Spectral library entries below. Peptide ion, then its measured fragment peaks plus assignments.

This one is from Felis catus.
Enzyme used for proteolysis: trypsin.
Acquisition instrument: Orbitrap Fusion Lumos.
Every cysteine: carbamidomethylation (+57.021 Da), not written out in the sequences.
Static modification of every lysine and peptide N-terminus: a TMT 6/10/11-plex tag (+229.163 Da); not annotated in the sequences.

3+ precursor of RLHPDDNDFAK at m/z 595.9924
110.071:15 [immonium H]
120.080:5 [immonium F]
213.086:6 [internal PD]
230.169:30 [intact tag]
296.199:10
303.177:6
304.713:26
310.196:7 [b(3)-NH3^2]
318.710:29 [b(3)^2]
328.113:10 [internal PDD]
344.248:6
367.236:7 [b(4)^2]
375.749:11
376.275:41 [y(1)]
386.270:9 [b(1)]
388.758:8
402.253:8
416.237:17 [b(5)-NH3^2]
424.749:83 [b(5)^2]
428.261:8
433.262:8
447.312:62 [y(2)]
473.749:13 [b(6)-NH3^2]
482.263:100 [b(6)^2]
482.328:11 [b(2)-NH3]
499.355:7 [b(2)]
539.283:21 [b(7)^2]
539.776:7
557.182:12 [internal PDDND]
560.805:7
575.782:16 [y(8)^2]
584.312:7
588.284:25 [b(8)-NH3^2]
589.987:15 [prec-H2O^3]
590.316:60 [prec-NH3^3]
591.390:12
594.380:72 [y(3)]
608.418:15 [a(3)]
619.386:32 [b(3)-NH3]
635.305:6 [y(9)-H2O^2]
636.412:32 [b(3)]
656.333:14
661.817:6 [b(9)-NH3^2]
670.331:14 [b(9)^2]
671.345:8
687.418:6
705.850:10 [b(10)^2]
708.339:20
709.406:19 [y(4)]
805.911:14
806.409:17
814.420:19
814.920:50
816.424:30
823.448:45 [y(5)]
848.492:6 [b(5)]
938.473:35 [y(6)]
963.517:11 [b(6)]
1032.482:6
1033.478:7
1036.476:7 [y(7)-NH3]
1053.500:11 [y(7)]
1150.552:21 [y(8)]
1192.586:11 [b(8)]
How sure: high